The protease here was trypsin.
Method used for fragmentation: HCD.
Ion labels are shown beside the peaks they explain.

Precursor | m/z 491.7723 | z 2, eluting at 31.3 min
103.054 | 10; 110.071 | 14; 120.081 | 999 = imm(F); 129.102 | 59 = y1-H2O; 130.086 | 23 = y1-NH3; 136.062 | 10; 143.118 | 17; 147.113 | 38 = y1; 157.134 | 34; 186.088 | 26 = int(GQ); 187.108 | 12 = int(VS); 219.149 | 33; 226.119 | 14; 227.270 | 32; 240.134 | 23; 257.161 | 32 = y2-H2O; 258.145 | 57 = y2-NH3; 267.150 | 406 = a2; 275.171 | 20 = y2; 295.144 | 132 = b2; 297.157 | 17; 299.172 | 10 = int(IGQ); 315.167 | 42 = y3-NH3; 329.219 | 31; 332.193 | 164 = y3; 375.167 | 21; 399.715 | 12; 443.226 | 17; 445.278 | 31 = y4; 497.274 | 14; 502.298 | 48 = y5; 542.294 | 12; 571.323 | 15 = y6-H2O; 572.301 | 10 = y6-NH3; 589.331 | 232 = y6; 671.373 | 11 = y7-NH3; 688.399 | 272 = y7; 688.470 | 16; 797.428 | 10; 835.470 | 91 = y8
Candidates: {"FFVSGIGQK": "firm"}
Calculated mass: 981.5284 Da; Mass error: +1.7 ppm; Explained intensity: 89%; Bond coverage: 8 of 8; Specificity: one end was not made by the enzyme; Stretches of unproven order: none